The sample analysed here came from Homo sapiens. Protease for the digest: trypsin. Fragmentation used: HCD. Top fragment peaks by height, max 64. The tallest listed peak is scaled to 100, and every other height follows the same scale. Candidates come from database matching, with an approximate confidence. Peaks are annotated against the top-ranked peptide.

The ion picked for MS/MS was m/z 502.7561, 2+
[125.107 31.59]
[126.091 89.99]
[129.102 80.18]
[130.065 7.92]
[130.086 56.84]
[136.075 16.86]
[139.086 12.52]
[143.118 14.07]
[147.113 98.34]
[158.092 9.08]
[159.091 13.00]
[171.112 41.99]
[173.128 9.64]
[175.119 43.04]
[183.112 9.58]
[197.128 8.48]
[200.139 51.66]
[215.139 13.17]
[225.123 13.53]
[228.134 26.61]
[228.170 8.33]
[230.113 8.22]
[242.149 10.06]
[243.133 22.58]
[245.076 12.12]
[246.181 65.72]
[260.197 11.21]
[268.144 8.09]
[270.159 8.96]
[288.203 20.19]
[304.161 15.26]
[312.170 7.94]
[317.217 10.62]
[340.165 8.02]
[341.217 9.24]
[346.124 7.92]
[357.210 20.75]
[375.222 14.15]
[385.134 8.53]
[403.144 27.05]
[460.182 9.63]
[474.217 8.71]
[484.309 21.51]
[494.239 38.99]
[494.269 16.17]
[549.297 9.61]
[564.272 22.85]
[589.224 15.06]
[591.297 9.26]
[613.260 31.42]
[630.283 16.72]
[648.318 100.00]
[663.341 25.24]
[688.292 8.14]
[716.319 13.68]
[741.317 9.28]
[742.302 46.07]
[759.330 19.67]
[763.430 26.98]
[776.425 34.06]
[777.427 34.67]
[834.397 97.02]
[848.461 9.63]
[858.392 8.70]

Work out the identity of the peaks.
147.113 -> y1 +K, 246.181 -> y2 +V, 375.222 -> y3 +E, 591.297 -> y5 +TD, 648.318 -> y6 +G, 834.397 -> y7 +W, 171.112 -> b1 +(ac)-K, 630.283 -> b5, 759.330 -> b6 +E, 858.392 -> b7 +V, 129.102 -> y1-H2O, 130.086 -> y1-NH3, 228.170 -> y2-H2O, 357.210 -> y3-H2O, 340.165 -> b2-NH3, 613.260 -> b5-NH3, 741.317 -> b6-H2O, 742.302 -> b6-NH3, 143.118 -> a1, 494.239 -> p-NH3^2, 245.076 -> internal DE, 346.124 -> internal TDE, 403.144 -> internal GTDE, 460.182 -> internal WGTD, 159.091 -> imm W

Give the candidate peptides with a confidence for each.
(ac)-KWGTDEVK [99%]

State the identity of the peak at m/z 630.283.
It is b5 at m/z 630.283: the first 5 residues (KWGTD), charge 1+.

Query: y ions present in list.
y1, y2, y3, y5, y6 and y7.

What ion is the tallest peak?
The peak at m/z 648.318 is y6: the last 6 residues (GTDEVK), charge 1+.